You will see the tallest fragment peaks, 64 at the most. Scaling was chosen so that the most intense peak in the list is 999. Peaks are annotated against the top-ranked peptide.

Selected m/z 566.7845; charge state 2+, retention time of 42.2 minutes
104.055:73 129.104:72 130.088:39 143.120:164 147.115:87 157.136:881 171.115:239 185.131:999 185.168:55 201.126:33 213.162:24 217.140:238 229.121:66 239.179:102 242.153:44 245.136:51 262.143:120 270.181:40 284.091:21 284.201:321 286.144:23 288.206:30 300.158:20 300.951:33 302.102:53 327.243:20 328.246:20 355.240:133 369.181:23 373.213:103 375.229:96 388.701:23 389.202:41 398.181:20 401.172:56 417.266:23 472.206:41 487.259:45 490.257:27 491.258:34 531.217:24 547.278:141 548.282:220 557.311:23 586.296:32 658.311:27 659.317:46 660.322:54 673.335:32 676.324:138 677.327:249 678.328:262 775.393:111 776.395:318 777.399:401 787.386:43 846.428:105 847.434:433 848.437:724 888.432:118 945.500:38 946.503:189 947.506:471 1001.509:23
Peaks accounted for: imm. M = 104.055, y1-H2O = 129.104, y1-NH3 = 130.088, y1 = 147.115, a2 = 217.140, b2 = 245.136, y3 = 373.213, y4 = 487.259, y5 = 673.335, y6 = 787.386, y7 = 888.432, y8 = 1001.509
Match: MLTNWNPEK [good, 90%]
Modified residues: none | Mass error: +14.3 ppm | Share of listed intensity explained: 11% | Bond coverage: 7 of 8 | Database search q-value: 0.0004 | Organism: Carnobacterium maltaromaticum | Neutral mass: 1131.554 Da
Probably co-isolated: ALVAVEGDIDK, 2+, precursor 565.32. Ions: b2 = 185.131, y2 = 262.143, b3 = 284.201, b4 = 355.240, y3 = 375.229, y4 = 490.257, y5 = 547.278, y6 = 676.324, y7 = 775.393, y8 = 846.428, y9 = 945.500

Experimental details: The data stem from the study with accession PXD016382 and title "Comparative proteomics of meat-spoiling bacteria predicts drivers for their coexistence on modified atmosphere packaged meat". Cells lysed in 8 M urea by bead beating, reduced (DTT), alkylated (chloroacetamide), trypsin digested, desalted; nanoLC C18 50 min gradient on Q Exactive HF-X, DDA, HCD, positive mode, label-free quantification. The protease used was trypsin. The instrument in this experiment was Q Exactive HF-X; ions were fragmented by HCD.